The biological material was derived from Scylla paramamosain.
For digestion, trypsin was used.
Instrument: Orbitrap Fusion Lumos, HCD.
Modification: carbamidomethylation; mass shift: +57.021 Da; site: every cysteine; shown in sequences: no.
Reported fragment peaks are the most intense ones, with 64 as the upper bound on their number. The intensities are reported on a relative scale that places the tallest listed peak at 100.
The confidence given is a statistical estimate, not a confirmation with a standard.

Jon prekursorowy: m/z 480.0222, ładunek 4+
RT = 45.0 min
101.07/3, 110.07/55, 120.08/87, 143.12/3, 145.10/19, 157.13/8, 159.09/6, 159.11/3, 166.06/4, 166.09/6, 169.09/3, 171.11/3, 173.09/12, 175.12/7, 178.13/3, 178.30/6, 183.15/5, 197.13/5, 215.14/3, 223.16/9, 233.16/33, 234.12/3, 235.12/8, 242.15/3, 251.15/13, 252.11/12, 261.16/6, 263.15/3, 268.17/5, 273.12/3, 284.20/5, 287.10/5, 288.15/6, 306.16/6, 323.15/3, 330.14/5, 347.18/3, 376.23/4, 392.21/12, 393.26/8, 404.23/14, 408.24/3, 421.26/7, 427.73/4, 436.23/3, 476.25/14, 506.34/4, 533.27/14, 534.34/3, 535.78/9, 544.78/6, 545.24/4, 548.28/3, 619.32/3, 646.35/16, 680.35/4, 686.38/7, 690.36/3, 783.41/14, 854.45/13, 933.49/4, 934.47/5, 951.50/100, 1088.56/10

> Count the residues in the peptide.
18 residues long.

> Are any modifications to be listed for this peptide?
None.

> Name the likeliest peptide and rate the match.
FLTAIGLLHPAHLEAASR
Probability: 0.99

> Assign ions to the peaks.
y9 951.50, imm(F) 120.08, imm(H) 110.07, a2 233.16, internal-TA-CO 145.10, y6 646.35, y5 533.27, y9(2+) 476.25, y7 783.41, y4 404.23, internal-LH 251.15, y8 854.45, internal-TA 173.09, y7(2+) 392.21, y10 1088.56, internal-LH-CO 223.16, y10-H2O(2+) 535.78, internal-HP 235.12, y13(2+) 686.38, internal-GLLH 421.26, y1 175.12, internal-HPA 306.16, y10(2+) 544.78, b2 261.16, internal-LT-H2O 197.13, y9-NH3 934.47, internal-IGL 284.20, y8(2+) 427.73, y9-H2O 933.49, internal-PAHLEA 619.32, internal-IG 171.11, internal-AIG 242.15, internal-PAHLE 548.28, internal-LT 215.14, internal-IG-CO 143.12

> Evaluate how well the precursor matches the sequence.
theoretical_mz=480.0231; error=-1.8 ppm.